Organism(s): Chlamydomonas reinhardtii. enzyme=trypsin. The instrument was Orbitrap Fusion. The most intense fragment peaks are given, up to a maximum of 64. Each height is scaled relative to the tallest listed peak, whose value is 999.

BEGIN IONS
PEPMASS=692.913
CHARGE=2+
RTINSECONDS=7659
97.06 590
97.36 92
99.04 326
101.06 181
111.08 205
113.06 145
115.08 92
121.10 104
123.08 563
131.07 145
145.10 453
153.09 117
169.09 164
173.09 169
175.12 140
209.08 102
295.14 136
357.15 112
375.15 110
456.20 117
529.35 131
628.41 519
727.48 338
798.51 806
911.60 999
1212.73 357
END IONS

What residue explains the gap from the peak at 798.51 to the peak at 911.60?
It works out to 113.09, which fits leucine or isoleucine (L/I) (residue mass 113.08).

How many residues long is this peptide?
Its length is 13 residues.

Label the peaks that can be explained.
m/z 145.10: a2
m/z 173.09: b2
m/z 175.12: y1
m/z 375.15: b4
m/z 456.20: b5-H2O
m/z 529.35: y4
m/z 628.41: y5
m/z 727.48: y6
m/z 798.51: y7
m/z 911.60: y8
m/z 1212.73: y11

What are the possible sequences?
TASDVLAVVLLQR (confidence 99%)

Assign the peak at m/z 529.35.
m/z 529.35 is labelled y4, which refers to the last 4 residues (LLQR), charge 1+.

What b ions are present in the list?
b2 and b4.